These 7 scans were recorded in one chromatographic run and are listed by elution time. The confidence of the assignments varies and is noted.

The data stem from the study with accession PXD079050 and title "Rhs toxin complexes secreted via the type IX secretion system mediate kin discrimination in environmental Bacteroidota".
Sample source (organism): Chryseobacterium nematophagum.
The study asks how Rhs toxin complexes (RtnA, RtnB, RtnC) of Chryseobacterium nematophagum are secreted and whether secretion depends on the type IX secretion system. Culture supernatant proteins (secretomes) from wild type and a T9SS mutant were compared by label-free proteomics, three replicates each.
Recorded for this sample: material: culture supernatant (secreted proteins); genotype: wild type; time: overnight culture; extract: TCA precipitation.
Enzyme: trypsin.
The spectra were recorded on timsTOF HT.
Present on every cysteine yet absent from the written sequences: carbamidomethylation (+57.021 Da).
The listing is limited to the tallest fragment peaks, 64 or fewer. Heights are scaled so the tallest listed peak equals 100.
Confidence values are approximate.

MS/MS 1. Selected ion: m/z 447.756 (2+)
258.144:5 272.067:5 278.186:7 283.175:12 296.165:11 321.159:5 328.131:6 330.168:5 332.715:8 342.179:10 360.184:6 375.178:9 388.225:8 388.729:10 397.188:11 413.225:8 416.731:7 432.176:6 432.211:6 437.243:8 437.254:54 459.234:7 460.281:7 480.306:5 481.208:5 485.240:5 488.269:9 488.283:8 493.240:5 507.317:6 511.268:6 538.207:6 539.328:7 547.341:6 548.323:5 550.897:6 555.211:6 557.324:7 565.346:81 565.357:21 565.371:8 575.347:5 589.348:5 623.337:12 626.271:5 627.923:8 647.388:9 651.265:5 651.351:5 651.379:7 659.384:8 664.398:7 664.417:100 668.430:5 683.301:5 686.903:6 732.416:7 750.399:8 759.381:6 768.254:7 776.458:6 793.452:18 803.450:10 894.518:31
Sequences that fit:
#1 TEVKVYR (confidence 0.95)
Fragment assignments:
437.254  y3
565.346  y4
283.175  y4 2+
664.417  y5
332.715  y5 2+
793.452  y6
330.168  b3
557.324  b5
321.159  y2-NH3
548.323  y4-NH3
647.388  y5-NH3
388.225  y6-H2O 2+
539.328  b5-H2O

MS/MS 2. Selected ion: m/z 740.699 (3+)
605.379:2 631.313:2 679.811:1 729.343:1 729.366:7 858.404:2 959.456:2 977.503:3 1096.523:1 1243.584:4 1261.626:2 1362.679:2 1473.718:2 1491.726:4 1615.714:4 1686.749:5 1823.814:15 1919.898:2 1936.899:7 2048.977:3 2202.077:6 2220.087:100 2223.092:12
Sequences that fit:
#1 GLIIHAAADDFHTQ(deam)PTGNAGGR (confidence 0.90)
Fragment assignments:
729.366  y8
858.404  y9
959.456  y10
1096.523  y11
1243.584  y12
679.811  y13 2+
1615.714  y16
1686.749  y17
1823.814  y18
1936.899  y19
605.379  b6
977.503  b10
1261.626  b12
631.313  b12 2+
1362.679  b13
1491.726  b14
1473.718  b14-H2O
2220.087  p

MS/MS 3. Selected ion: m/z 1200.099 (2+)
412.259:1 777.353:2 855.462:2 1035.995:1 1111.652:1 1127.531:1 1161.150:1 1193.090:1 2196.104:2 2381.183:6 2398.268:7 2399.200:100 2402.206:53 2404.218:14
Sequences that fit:
#1 LAQVLTN(deam)NPDTNINIYGHTDGK (confidence 0.35)
#2 LAQVLTNN(deam)PDTNINIYGHTDGK (confidence 0.10)
#3 LAQ(deam)VLTNNPDTNINIYGHTDGK (confidence 0.05)
#4 something unlisted (confidence 0.50)
These differ only in where the modification sits.
Fragment assignments, assuming the first:
777.353  y7
412.259  b4
855.462  b8

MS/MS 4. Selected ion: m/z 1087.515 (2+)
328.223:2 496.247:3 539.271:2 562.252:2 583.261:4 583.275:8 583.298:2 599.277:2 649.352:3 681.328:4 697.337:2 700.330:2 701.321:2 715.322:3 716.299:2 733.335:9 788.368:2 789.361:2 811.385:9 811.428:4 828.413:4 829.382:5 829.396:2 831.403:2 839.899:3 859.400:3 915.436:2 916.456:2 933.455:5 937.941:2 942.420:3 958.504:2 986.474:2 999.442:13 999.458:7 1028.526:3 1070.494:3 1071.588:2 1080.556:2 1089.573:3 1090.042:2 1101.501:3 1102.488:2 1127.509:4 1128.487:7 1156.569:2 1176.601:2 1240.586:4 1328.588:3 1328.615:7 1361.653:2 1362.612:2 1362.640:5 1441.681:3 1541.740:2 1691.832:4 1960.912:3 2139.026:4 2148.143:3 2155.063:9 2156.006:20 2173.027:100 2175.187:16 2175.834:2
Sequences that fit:
#1 TTVTDNTLSLQ(deam)GMEVSM(ox)TTK (confidence 0.98)
Fragment assignments:
496.247  y4
583.275  y5
811.385  y7
942.420  y8
999.442  y9
1128.487  y10
1328.615  y12
1441.681  y13
986.474  y18 2+
733.335  b7
933.455  b9
715.322  b7-H2O
716.299  b7-NH3
828.413  b8-H2O
829.396  b8-NH3
915.436  b9-H2O
1028.526  b10-H2O

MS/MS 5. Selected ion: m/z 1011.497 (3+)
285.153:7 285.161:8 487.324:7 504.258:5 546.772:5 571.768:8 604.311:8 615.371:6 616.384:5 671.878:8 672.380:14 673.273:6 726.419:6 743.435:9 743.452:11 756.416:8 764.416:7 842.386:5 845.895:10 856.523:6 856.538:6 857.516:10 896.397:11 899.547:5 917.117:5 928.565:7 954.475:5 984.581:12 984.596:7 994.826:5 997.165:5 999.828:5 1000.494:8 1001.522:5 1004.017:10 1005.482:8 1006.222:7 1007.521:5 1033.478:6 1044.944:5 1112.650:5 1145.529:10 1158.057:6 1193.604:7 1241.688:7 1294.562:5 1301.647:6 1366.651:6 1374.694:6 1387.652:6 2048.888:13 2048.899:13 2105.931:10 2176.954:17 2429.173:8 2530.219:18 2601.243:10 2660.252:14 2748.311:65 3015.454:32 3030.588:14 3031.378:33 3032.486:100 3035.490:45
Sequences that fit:
#1 NGIFATNEWKNDN(deam)GQTEQGALQQLNIK (confidence 0.75)
#2 NGIFATNEWKN(deam)DNGQTEQGALQQLNIK (confidence 0.10)
#3 NGIFATNEWKNDNGQ(deam)TEQGALQQLNIK (confidence 0.10)
These differ only in where the modification sits.
Fragment assignments, assuming the first:
487.324  y4
615.371  y5
743.435  y6
856.523  y7
984.581  y9
1112.650  y10
1241.688  y11
671.878  y12 2+
764.416  y14 2+
1000.494  y18 2+
1158.057  y20 2+
2429.173  y21
2530.219  y22
2601.243  y23
2748.311  y24
954.475  y25 3+
285.153  b3
604.311  b6
1033.478  b9
896.397  b16 2+
2048.899  b18
2105.931  b19
2176.954  b20
1145.529  b21 2+
726.419  y6-NH3
1044.944  b19-NH3 2+
1005.482  p-H2O 3+
3032.486  p

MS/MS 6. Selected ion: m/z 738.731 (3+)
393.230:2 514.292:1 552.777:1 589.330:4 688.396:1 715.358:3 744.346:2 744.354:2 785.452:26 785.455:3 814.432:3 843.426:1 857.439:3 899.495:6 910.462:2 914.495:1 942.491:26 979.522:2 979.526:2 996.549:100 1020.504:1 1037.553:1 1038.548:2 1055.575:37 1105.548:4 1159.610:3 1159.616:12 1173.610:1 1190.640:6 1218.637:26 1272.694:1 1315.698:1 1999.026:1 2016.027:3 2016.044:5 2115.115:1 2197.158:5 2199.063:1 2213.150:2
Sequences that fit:
#1 VVGSKDEVQLYPNPVSDVLR (confidence 0.99)
Fragment assignments:
589.330  y5
688.396  y6
785.452  y7
393.230  y7 2+
899.495  y8
996.549  y9
1159.610  y10
1272.694  y11
2016.044  y18
2115.115  y19
715.358  b7
814.432  b8
942.491  b9
1055.575  b10
1218.637  b11
1315.698  b12
979.522  y9-NH3
1999.026  y18-NH3
1038.548  b10-NH3
914.495  a9
1190.640  a11

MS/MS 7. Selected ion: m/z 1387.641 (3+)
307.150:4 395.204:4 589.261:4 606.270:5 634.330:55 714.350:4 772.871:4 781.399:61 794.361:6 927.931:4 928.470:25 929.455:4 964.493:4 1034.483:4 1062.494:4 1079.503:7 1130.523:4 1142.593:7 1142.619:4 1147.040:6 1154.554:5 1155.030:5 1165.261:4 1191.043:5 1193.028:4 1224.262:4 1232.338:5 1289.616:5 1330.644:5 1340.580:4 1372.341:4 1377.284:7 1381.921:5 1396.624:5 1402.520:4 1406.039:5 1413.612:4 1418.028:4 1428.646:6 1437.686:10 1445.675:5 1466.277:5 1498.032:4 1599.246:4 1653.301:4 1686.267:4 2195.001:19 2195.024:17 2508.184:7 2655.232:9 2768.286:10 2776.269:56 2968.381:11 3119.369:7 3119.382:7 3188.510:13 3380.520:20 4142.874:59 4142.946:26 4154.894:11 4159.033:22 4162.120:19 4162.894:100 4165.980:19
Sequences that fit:
#1 SNVGTFSTGLDDPTNFGAALQYTCTNNGNTLFFPAAGYR selected as M+1 (confidence 0.40)
#2 SNVGTFSTGLDDPTNFGAALQYTCTNN(deam)GNTLFFPAAGYR (confidence 0.20)
#3 SNVGTFSTGLDDPTN(deam)FGAALQYTCTNNGNTLFFPAAGYR (confidence 0.05)
#4 SNVGTFSTGLDDPTNFGAALQYTCTN(deam)NGNTLFFPAAGYR (confidence 0.05)
#5 something unlisted (confidence 0.30)
Fragment assignments, assuming the first:
395.204  y3
634.330  y6
781.399  y7
928.470  y8
1142.593  y10
714.350  y13 2+
2195.001  y19
1154.554  y20 2+
2768.286  y25
794.361  b8
1079.503  b11
3119.369  b30
589.261  b6-NH3